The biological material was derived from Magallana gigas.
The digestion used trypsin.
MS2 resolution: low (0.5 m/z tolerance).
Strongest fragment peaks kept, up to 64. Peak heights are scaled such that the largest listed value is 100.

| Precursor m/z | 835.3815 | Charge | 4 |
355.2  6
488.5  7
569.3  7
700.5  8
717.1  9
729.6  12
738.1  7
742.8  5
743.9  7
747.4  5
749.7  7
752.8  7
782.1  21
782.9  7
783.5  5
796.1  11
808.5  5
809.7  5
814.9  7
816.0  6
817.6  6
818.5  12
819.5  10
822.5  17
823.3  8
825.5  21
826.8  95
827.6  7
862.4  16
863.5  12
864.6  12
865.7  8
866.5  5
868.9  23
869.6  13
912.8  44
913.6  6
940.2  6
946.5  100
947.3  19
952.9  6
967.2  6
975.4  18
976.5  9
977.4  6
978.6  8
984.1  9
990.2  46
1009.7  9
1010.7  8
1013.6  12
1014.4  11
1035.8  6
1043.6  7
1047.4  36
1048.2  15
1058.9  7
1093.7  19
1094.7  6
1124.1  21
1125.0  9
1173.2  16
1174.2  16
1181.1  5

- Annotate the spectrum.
  - y6, 747.4
- y7, 862.4
- y8, 975.4
- y8++, 488.5
- y14++, 796.1
- y17++, 978.6
- y19++, 1093.7
- y19+++, 729.6
- y21+++, 782.1
- y23+++, 868.9
- y24+++, 912.8
- y25+++, 946.5
- y26+++, 990.2
- y27+++, 1013.6
- y28+++, 1047.4
- b4-NH3, 355.2
- b21-H2O++, 1124.1
- y8 M+1, 976.5

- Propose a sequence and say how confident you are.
  QATAMTMMESATEDIHSSLNDVIDSQTHFK
Estimated confidence: 99%

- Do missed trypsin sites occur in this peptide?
  Zero missed sites.

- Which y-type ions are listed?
  y6, y7, y8, y14, y17, y19, y21, y23, y24, y25, y26, y27 and y28.

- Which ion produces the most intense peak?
  m/z 946.5 represents y25+++, namely the last 25 residues (TMMESATEDIHSSLNDVIDSQTHFK), charge 3+.

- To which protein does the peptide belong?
  GOLD domain-containing protein (A0A8W8P7E3), residues 137 to 166 (not unique: other genes encoding it, 1).